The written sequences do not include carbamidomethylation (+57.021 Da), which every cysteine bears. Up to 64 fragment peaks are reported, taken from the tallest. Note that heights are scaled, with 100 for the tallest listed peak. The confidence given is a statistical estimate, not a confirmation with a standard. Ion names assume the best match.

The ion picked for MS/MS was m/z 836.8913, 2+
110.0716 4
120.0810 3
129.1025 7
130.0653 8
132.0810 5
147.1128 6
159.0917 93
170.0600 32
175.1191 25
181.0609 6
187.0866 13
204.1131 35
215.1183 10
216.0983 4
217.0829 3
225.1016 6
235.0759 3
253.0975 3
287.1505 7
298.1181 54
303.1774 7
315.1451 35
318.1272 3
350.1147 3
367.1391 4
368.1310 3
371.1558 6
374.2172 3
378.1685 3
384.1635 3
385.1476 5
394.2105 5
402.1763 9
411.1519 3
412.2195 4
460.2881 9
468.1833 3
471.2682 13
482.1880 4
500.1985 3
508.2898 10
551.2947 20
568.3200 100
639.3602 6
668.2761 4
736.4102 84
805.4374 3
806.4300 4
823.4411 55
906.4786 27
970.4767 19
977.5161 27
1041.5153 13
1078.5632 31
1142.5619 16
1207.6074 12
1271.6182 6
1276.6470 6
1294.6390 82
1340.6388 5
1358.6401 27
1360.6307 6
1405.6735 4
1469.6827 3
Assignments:
568.3200	y5
159.0917	imm. W
736.4102	y7
1294.6390	y13-CH4SO
823.4411	y8
298.1181	b2-NH3
315.1451	b2
1078.5632	y11-CH4SO
1358.6401	y13
977.5161	y10-CH4SO
906.4786	y9-CH4SO
175.1191	y1
551.2947	y5-NH3
970.4767	y9
1142.5619	y11
471.2682	y4
1041.5153	y10
1207.6074	y12-CH4SO
402.1763	b3
287.1505	a2
303.1774	y2
639.3602	y6
394.2105	int. PPAQ
385.1476	b3-NH3
216.0983	int. QS
384.1635	b3-H2O
318.1272	int. SET
235.0759	int. M(ox)S
805.4374	y8-H2O
374.2172	y3
217.0829	int. SE
Peptide matches:
#1 WQSETAM(ox)SPAPPAQR: confident, 99%
Modified residues: oxidation on M7
Error: +0.3 ppm
Protein's organism: Spodoptera frugiperda
Neutral mass: 1671.768 Da

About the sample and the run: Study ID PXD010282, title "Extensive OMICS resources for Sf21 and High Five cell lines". The study covers Spodoptera frugiperda and Trichoplusia ni. Recorded for this sample: strain: Sf21; material: cells; extract: tryptic peptides, high pH reversed-phase prefractionated; method: MaxQuant Andromeda peak list, HCD FTMS. For digestion, trypsin was used. Note that fragments of known charge are reported as if singly charged.